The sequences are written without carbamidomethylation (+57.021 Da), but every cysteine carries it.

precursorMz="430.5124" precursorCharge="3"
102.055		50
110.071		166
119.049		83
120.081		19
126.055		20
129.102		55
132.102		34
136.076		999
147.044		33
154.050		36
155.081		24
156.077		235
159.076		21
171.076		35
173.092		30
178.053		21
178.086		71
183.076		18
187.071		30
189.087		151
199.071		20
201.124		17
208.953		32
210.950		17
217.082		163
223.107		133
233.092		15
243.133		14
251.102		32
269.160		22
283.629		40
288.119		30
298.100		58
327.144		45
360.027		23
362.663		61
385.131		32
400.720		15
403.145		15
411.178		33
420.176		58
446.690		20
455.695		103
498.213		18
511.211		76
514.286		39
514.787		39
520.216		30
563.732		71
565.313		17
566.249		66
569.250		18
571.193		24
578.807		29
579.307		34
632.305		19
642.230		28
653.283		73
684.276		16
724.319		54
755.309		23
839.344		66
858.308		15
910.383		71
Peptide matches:
* YSEADASHCIH | 99%
Mods: only the fixed ones | Calculated mass: 1288.5143 Da | Explained intensity: 76% | From protein: Calcium/calmodulin-dependent protein kinase type II subunit gamma (CAMK2G, Q13555) | Residues whose order the peaks leave open: H8-C9
Annotated peaks:
mz,ion
102.055,E immonium
110.071,H immonium
136.076,Y immonium
156.077,y1
159.076,int. AS
187.071,int. AD
189.087,int. SE-CO
199.071,int. SE-H2O
217.082,int. SE
223.107,a2
233.092,b2-H2O
251.102,b2
269.160,y2
283.629,y4++
288.119,int. SEA
327.144,y5++
362.663,y6++
385.131,int. SHC
403.145,int. SEAD
411.178,y3-H2O
420.176,y7++
446.690,y8-H2O++
455.695,y8++
498.213,int. SHCI
511.211,y9-H2O++
520.216,y9++
563.732,y10++
566.249,y4
653.283,y5
724.319,y6
839.344,y7
910.383,y8

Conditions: Material from Homo sapiens was analysed. The digest was prepared with chymotrypsin. Setup: Q Exactive Plus, HCD.